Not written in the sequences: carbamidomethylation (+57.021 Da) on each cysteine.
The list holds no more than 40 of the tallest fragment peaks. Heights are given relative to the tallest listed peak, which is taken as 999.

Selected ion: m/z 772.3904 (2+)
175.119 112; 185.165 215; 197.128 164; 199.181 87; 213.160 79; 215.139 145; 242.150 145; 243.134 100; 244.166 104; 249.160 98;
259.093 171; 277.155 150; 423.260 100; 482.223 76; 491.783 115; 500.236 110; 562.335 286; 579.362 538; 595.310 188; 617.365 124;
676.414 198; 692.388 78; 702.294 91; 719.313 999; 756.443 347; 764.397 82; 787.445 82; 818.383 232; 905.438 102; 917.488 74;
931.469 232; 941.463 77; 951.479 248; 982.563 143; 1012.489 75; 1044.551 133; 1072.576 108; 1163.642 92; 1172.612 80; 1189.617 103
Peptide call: EEIQILVPGCGNSK
Match confidence: 90%
Mods: only the fixed ones
Error: -3.2 ppm
Order not fixed by the main ion series: P8-K14
Labelled peaks:
- 719.313: y7
- 818.383: y8
- 931.469: y9
- 1044.551: y10
- 1172.612: y11
- 259.093: b2
- 500.236: b4
- 702.294: y7-NH3
- 482.223: b4-H2O
- 595.310: b5-H2O

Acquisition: Sample source (organism): Nicotiana benthamiana. Conditions of this sample: material: leaf; treatment: biotin labelling; extract: streptavidin enrichment of biotinylated proteins. Proteins were digested with trypsin. Instrument = Q Exactive; fragmentation = HCD.